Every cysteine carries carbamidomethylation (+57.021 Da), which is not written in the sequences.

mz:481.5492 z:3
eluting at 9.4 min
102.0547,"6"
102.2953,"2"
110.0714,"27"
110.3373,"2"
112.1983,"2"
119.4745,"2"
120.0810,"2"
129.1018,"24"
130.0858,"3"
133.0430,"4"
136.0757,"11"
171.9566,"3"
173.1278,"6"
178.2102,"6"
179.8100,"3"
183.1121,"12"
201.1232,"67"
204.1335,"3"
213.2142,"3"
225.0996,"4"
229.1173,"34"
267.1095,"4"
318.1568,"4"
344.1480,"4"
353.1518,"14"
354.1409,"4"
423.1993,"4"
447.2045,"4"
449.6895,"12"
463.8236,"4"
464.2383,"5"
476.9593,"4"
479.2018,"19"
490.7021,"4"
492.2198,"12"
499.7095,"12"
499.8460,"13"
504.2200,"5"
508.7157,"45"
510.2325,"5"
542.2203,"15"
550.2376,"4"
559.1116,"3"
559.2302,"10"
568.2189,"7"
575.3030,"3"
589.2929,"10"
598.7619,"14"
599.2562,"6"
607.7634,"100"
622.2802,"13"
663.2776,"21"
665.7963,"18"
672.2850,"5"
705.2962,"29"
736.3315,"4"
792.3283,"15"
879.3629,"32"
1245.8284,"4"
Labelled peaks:
  479.2018 y4
  705.2962 y6
  353.1518 y6++
  792.3283 y7
  879.3629 y8
  508.7157 y9++
  607.7634 y11++
  672.2850 y12++
  229.1173 b2
  344.1480 y6-H2O++
  499.7095 y9-H2O++
  598.7619 y11-H2O++
  663.2776 y12-H2O++
  201.1232 a2
  225.0996 internal HS
  423.1993 internal PTHS
  510.2325 internal PTHSS
  102.0547 immonium E
  110.0714 immonium H
  133.0430 immonium C(cam)
  599.2562 y11-H2O++ isotope
Top candidate: VEPTHSSPEGSCR
ID confidence: 0.99
Bond coverage: 7 of 12; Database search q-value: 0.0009; Termini: one end was not made by the enzyme; Order not fixed by the main ion series: P3-T4, P8-E9, G10-R13

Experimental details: Data were collected with HCD fragmentation on Orbitrap Fusion ETD. No biological sample was used; the peptides were synthesised.